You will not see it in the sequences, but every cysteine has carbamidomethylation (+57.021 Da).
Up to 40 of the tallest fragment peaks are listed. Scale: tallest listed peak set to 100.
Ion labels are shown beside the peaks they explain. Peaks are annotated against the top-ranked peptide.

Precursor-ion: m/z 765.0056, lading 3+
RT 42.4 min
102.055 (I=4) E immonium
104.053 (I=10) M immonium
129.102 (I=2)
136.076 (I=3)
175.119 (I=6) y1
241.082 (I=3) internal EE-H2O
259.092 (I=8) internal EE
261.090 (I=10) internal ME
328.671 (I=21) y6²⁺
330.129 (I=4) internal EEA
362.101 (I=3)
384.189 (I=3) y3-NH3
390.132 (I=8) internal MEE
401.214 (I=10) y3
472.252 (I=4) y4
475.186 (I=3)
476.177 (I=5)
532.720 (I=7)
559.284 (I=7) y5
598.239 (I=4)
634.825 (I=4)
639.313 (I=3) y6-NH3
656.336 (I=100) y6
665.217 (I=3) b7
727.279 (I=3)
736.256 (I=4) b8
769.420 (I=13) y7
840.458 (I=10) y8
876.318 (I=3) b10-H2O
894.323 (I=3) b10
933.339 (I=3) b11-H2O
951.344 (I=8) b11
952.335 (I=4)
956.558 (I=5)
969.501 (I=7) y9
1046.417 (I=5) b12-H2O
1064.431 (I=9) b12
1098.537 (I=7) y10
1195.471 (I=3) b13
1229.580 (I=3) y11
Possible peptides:
* CSSGSGEASAGLMEEALPSAPER | 99%
Modified residues: only the fixed ones | Error: -2.1 ppm | Intensity explained: 87% | Bond coverage: 14 of 22 | Protein: Prolyl hydroxylase EGLN2 (EGLN2, Q96KS0) | Protein positions: 154-176 | Taxon: Homo sapiens | Neutral mass: 2291.995 Da | Order not fixed by the main ion series: C1-E7, S9-A10, P21-E22

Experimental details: The sample originates from Homo sapiens. Sample details: strain: HEK293T; medium: DMEM with 10% fetal calf serum and 2 mM glutamine; method: Q Exactive, HCD, label-free. MS2 fragmentation method: HCD.